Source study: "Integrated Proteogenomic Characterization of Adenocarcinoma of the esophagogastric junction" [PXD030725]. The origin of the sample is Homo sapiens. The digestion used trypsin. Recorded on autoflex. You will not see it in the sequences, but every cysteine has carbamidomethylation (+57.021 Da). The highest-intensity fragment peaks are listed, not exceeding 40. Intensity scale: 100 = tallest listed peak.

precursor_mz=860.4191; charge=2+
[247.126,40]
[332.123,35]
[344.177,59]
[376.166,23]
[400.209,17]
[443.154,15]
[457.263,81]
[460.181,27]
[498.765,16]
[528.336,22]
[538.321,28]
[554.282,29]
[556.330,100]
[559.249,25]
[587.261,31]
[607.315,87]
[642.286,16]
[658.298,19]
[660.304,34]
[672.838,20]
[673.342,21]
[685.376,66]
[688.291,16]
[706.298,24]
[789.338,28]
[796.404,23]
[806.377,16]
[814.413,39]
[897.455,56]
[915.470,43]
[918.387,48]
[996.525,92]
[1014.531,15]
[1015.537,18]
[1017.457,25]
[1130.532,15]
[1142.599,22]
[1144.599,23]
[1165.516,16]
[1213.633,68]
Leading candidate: TLELVEETVQAMEVE (confident, 99%)
Mass error: -2.8 ppm | Matched intensity: 66% | Residues whose order the peaks leave open: T1-E3, V14-E15
Identified fragments: y2 = 247.126 | int. AME = 332.123 | b3 = 344.177 | y3 = 376.166 | b4 = 457.263 | int. QAME = 460.181 | a5 = 528.336 | b5-18 = 538.321 | b5 = 556.330 | b6 = 685.376 | y6-18 = 688.291 | y6 = 706.298 | b7-18 = 796.404 | b7 = 814.413 | b8-18 = 897.455 | b8 = 915.470 | b9-18 = 996.525 | b9 = 1014.531 | b9 iso1 = 1015.537 | y9-18 = 1017.457 | b10 = 1142.599 | b11 = 1213.633